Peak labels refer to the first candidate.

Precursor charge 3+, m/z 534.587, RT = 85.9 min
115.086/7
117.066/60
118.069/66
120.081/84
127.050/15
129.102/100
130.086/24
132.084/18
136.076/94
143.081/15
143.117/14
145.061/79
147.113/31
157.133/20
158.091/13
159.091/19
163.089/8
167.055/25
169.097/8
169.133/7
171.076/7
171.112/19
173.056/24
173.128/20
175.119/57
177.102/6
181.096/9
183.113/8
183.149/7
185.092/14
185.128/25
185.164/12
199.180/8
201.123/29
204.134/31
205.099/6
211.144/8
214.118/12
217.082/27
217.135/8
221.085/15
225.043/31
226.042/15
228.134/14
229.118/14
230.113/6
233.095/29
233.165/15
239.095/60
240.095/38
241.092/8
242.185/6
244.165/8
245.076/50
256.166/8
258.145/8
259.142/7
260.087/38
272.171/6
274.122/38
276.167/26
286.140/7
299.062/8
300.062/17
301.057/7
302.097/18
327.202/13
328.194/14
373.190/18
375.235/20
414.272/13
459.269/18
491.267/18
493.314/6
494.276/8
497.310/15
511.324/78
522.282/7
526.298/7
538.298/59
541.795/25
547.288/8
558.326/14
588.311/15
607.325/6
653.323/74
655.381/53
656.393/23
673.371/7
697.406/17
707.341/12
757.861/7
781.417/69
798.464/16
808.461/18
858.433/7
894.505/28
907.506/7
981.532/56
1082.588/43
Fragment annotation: {"y1 +R": 175.119, "y2 +T": 276.167, "y3 +V": 375.235, "y4 +Y": 538.298, "y5 +D": 653.323, "y6 +K": 781.417, "y7 +L": 894.505, "y8 +S": 981.532, "y8(2+)": 491.267, "y9 +T": 1082.588, "y9(2+)": 541.795, "y13(2+)": 757.861, "b2 +SG": 145.061, "b3 +D": 260.087, "y1-NH3": 158.091, "y2-NH3": 259.142, "b2-H2O": 127.050, "a2": 117.066, "int. GDE": 302.097, "imm(Y)": 136.076}
Match: SGDEMTSLKDYVTR, probability 99%
Mods: none; Calculated monoisotopic mass: 1600.7403 Da; Share of listed intensity explained: 34%; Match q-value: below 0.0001; Order taken from the database: E4-M5

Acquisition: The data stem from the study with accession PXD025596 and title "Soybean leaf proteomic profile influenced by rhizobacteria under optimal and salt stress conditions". The material is from Glycine max. Sample conditions: material: leaf; setting: growth chamber, vermiculite; time: 28 days after planting. The protein sample was treated with trypsin for digestion. MS/MS acquired on Q Exactive HF.